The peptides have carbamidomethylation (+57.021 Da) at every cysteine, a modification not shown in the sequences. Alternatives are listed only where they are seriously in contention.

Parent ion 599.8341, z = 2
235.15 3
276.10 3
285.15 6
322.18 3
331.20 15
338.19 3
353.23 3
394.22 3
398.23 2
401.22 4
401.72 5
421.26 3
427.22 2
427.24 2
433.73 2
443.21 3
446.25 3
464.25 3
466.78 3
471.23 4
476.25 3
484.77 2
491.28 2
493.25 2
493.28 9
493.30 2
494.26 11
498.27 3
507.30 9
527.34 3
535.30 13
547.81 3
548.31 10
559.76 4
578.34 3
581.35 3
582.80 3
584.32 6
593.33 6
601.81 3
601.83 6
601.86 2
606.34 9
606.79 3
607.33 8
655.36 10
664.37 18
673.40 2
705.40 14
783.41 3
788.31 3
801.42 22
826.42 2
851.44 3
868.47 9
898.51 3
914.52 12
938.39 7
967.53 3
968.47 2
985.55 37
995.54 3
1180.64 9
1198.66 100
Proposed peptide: NVAIHAVYPSK - secure, 99%
Modifications: none
Formula: C55H87N15O15
Theoretical neutral mass: 1197.6506 Da
Error: +2.5 ppm
Matched intensity: 69%
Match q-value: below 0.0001
From protein: Transcriptional regulator, LysR family (BruAb2_0173, Q579R7)
Protein positions: 263-273
Stretches of unproven order: N1-V2, P9-K11
Assigned peaks: 285.15 b3, 331.20 y3, 398.23 b4, 401.22 y7(2+), 421.26 int VAIH, 471.23 int HAVY, 476.25 y4-H2O, 484.77 y9-NH3(2+), 493.28 y9(2+), 494.26 y4, 507.30 a5, 535.30 b5, 578.34 a6, 593.33 y5, 606.34 b6, 664.37 y6, 705.40 b7, 783.41 y7-H2O, 801.42 y7, 851.44 b8-NH3, 868.47 b8, 914.52 y8, 967.53 y9-H2O, 985.55 y9, 1198.66 parent

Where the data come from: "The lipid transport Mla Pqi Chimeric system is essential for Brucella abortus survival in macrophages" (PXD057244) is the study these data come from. The sample under study is from Brucella abortus. The study characterises Mpc, a lipid transport complex with homology to the Mla and Pqi systems, in Brucella abortus, looking at its roles in envelope stress tolerance, macrophage survival and outer membrane vesicle lipid composition. This proteomics dataset is a Strep-tag pull-down of MpcA from a strain carrying chromosomal MpcA-StrepTag, used to identify its interaction partners. Sample details: material: cell lysate; extract: Strep-tag affinity pull-down of MpcA (MagStrep XT beads). Digestion was done with trypsin. Acquisition was done on timsTOF Pro.